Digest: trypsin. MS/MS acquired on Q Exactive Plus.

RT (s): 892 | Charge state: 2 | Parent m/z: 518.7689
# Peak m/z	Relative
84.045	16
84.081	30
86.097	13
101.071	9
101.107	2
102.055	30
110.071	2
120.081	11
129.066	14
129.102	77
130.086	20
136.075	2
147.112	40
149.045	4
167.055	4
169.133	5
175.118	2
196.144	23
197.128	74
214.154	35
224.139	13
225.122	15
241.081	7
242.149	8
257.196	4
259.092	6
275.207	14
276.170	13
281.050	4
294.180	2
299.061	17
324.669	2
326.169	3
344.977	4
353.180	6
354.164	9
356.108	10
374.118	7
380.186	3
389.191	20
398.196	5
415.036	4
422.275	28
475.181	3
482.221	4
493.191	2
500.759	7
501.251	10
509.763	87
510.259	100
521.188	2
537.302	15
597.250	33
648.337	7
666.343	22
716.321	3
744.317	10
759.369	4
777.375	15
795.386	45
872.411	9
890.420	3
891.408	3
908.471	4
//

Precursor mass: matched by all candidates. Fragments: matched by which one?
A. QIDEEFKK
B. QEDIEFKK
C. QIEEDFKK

QIEEDFKK, choice C.

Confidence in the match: high
Fragment matches: 84.05 imm E-H2O, 84.08 imm K-NH3, 86.10 imm L/I, 101.07 a1, 101.11 imm K, 102.06 imm E, 120.08 imm F, 129.10 y1-H2O, 130.09 y1-NH3, 147.11 y1, 214.15 a2, 224.14 b2-H2O, 225.12 b2-NH3, 241.08 internal EE-H2O, 242.15 b2, 257.20 y2-H2O, 259.09 internal EE, 275.21 y2, 276.17 internal FK, 324.67 y5-H2O(2+), 353.18 b3-H2O, 354.16 b3-NH3, 356.11 internal EED-H2O, 374.12 internal EED, 389.19 y6-H2O(2+), 398.20 y6(2+), 422.28 y3, 482.22 b4-H2O, 509.76 precursor-H2O(2+), 510.26 precursor-NH3(2+), 521.19 internal EEDF, 537.30 y4, 597.25 b5-H2O, 648.34 y5-H2O, 666.34 y5, 744.32 b6-H2O, 777.38 y6-H2O, 795.39 y6, 872.41 b7-H2O, 890.42 b7, 908.47 y7